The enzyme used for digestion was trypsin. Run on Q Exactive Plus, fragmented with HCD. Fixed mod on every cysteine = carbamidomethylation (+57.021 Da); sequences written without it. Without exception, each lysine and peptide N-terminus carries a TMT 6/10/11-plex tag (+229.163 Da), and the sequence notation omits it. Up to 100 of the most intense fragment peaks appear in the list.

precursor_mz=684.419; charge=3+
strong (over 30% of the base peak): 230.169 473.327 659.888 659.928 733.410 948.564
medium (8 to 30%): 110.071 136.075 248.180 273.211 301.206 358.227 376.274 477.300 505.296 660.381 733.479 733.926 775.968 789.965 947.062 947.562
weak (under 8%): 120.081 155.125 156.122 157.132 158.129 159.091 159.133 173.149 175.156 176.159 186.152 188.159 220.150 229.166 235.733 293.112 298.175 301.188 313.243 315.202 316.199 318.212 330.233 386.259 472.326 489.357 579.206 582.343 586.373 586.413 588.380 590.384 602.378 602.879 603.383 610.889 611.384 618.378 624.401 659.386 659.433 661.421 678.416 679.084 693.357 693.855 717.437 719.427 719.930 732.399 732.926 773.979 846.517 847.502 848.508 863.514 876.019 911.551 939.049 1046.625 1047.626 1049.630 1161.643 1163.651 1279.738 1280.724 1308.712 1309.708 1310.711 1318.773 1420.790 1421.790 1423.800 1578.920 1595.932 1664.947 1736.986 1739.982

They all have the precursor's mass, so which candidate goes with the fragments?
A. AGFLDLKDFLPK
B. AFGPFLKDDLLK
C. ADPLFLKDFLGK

A, sequence AGFLDLKDFLPK.

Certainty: 99%
Ion assignments: immonium F at 120.081; cleaved tag at 230.169; a1 at 273.211; b1 at 301.206; a2 at 330.233; b2 at 358.227; y1 at 376.274; y2 at 473.327; a3 at 477.300; b3 at 505.296; int(DLK) at 586.373; y3 at 586.413; a4 at 590.384; b7²⁺ at 602.378; b7²⁺ M+1 at 602.879; y6²⁺ at 603.383; b4 at 618.378; b8²⁺ at 659.888; y7²⁺ at 659.928; parent-H2O³⁺ at 678.416; y8²⁺ at 717.437; b5 at 733.410; y4 at 733.479; y9²⁺ at 773.979; b10²⁺ at 789.965; y5 at 848.508; y11²⁺ at 876.019; b8 at 1318.773; b10 at 1578.920